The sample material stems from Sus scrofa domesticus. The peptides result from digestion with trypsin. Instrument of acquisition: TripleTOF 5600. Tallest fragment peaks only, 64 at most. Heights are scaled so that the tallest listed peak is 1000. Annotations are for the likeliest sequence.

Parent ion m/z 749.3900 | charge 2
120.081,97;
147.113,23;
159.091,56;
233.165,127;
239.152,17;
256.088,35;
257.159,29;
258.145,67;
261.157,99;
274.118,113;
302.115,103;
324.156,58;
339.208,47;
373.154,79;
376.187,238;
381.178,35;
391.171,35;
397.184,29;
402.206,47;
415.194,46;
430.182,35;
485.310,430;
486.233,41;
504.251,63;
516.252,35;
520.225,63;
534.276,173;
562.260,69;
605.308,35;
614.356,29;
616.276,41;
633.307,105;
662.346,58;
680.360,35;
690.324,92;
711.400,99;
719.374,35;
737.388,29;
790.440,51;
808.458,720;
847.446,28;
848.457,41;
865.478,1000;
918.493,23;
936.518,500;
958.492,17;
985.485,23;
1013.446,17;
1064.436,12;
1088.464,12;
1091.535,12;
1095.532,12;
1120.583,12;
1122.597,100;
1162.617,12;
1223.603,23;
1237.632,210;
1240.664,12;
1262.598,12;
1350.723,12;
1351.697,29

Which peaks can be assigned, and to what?
y(8) at 865.478; y(7) at 808.458; y(9) at 936.518; y(4) at 485.310; b(3) at 376.187; y(11) at 1237.632; a(4) at 534.276; a(2) at 233.165; int DW-CO at 274.118; b(5) at 633.307; int DW at 302.115; y(10) at 1122.597; y(6) at 711.400; b(2) at 261.157; immonium F at 120.081; b(6) at 690.324; int DWA at 373.154; b(4) at 562.260; y(2)-NH3 at 258.145; int PPE at 324.156; immonium W at 159.091; y(7)-H2O at 790.440; int LDWA at 486.233; y(8)-NH3 at 848.457; a(5) at 605.308; int GPPE at 381.178; y(5) at 614.356; y(1) at 147.113; y(9)-H2O at 918.493; b(11) at 1223.603; y(12) at 1350.723

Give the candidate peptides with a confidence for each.
FLDWAGPPEPLQK (almost certain, 99%)

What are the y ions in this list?
y1, y4, y5, y6, y7, y8, y9, y10, y11 and y12.